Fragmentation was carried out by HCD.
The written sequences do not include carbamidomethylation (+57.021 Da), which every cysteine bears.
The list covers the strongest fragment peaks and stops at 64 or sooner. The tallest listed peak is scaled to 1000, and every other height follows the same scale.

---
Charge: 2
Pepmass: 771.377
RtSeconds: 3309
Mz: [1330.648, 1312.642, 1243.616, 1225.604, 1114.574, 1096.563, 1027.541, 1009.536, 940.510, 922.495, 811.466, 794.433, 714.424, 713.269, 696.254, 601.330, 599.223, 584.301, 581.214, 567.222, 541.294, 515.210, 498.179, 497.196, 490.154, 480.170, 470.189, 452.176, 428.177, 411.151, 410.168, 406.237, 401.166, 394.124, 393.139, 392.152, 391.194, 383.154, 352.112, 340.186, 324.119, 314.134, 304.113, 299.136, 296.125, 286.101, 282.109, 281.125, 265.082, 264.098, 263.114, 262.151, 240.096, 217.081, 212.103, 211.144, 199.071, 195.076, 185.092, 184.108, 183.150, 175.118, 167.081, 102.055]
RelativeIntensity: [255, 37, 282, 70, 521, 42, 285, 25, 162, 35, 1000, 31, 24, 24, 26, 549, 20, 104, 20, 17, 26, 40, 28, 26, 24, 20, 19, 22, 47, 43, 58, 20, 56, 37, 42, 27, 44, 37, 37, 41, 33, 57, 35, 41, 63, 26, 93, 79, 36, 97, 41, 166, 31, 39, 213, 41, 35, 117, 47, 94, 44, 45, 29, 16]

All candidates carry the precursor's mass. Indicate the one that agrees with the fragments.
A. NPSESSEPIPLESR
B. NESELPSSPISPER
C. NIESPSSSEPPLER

A fits best. b and y ions matched to peaks: 15 for A, 2 for B and 1 for C.

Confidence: 0.99
Fragment ions:
102.055: imm(E)
167.081: internal PS-H2O
175.118: y1
183.150: internal PI-CO
184.108: a2
185.092: internal PS
195.076: b2-NH3
199.071: internal SE-H2O
211.144: internal PI
212.103: b2
217.081: internal SE
262.151: y2
281.125: b3-H2O
282.109: b3-NH3
286.101: internal SES-H2O
296.125: internal PSE-H2O
299.136: b3
304.113: internal SES
314.134: internal PSE
340.186: internal EPI
391.194: y3
401.166: internal PSES
406.237: y7(2+)
410.168: b4-H2O
411.151: b4-NH3
428.177: b4
497.196: b5-H2O
498.179: b5-NH3
515.210: b5
584.301: y5-NH3
601.330: y5
713.269: b7-H2O
794.433: y7-NH3
811.466: y7
922.495: y8-H2O
940.510: y8
1009.536: y9-H2O
1027.541: y9
1096.563: y10-H2O
1114.574: y10
1225.604: y11-H2O
1243.616: y11
1312.642: y12-H2O
1330.648: y12